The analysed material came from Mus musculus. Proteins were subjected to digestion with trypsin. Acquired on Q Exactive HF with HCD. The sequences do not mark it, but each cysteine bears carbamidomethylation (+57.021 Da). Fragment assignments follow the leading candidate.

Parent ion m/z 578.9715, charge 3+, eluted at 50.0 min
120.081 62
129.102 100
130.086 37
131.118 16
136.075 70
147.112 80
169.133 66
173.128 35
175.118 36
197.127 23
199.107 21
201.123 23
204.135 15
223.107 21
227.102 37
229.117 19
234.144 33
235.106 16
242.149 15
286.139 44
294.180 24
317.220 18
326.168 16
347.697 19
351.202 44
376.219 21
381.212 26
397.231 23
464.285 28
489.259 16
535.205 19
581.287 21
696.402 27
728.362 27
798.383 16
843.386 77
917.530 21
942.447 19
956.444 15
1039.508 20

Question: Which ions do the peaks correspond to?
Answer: 129.102: b2 2+ | 147.112: y1 | 843.386: y7 | 169.133: internal-VP-CO | 120.081: immonium F | 227.102: internal-PE | 130.086: y1-NH3 | 234.144: y2 | 696.402: b6 | 728.362: y6 | 381.212: y3 | 397.231: b7 2+ | 201.123: internal-EV-CO | 197.127: internal-VP | 199.107: internal-PE-CO | 581.287: y5 | 1039.508: y9 | 942.447: y8 | 229.117: internal-EV | 235.106: internal-FS | 326.168: internal-PEV

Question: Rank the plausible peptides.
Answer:
#1 KKNPEVPVN(+0.98)FAEFSK | firm, 99%

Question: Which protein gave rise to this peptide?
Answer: High mobility group protein B3 (Hmgb3, O54879), residues 29 to 43.